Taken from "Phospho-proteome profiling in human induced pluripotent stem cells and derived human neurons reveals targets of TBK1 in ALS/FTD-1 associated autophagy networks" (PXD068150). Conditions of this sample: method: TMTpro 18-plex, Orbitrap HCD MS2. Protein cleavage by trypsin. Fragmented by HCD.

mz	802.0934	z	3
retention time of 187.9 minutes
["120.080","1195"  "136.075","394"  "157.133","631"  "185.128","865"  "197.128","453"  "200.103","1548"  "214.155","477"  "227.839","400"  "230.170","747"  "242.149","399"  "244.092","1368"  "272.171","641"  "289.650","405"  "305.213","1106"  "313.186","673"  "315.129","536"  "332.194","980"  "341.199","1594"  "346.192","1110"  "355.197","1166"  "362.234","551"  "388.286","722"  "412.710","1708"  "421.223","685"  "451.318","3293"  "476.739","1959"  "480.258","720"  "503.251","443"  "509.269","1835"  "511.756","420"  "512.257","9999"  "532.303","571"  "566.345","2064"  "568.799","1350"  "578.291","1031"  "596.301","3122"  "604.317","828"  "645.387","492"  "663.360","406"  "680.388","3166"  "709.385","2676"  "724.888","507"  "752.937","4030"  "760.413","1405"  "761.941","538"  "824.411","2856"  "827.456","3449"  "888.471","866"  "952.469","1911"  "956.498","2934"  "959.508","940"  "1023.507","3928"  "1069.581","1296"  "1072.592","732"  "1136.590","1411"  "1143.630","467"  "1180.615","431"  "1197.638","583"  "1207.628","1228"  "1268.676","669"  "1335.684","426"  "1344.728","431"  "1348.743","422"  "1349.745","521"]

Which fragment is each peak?
y1 +K(+304.21) (451.32), y2 +D (566.35), y3 +N (680.39), y4 +F (827.46), y5 +E (956.50), y6 +L (1069.58), y7 +Q (1197.64), y8 +A (1268.68), b1 +(+304.21)-G (362.23), b2 +M(+15.99) (509.27), b3 +S (596.30), b4 +I (709.39), b5 +D (824.41), b6 +Q (952.47), b7 +A (1023.51), b8 +L (1136.59), b9 +A (1207.63), b10 +Q (1335.68), y3-NH3 (663.36), y7-NH3 (1180.62), b3-CH4SO (532.30), b3-H2O (578.29), b4-CH4SO (645.39), b5-CH4SO (760.41), b6-CH4SO (888.47), b7-CH4SO (959.51), b8-CH4SO (1072.59), b9-CH4SO (1143.63), internal AL-CO (157.13), internal AL (185.13), internal QA (200.10), internal QL-CO (214.16), internal QL (242.15), internal DQ (244.09), internal QAL (313.19), internal DQA (315.13), imm(F) (120.08), intact tag (305.21)

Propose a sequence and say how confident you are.
- (+304.21)-GM(+15.99)SIDQALAQLEFNDK(+304.21), probability 99%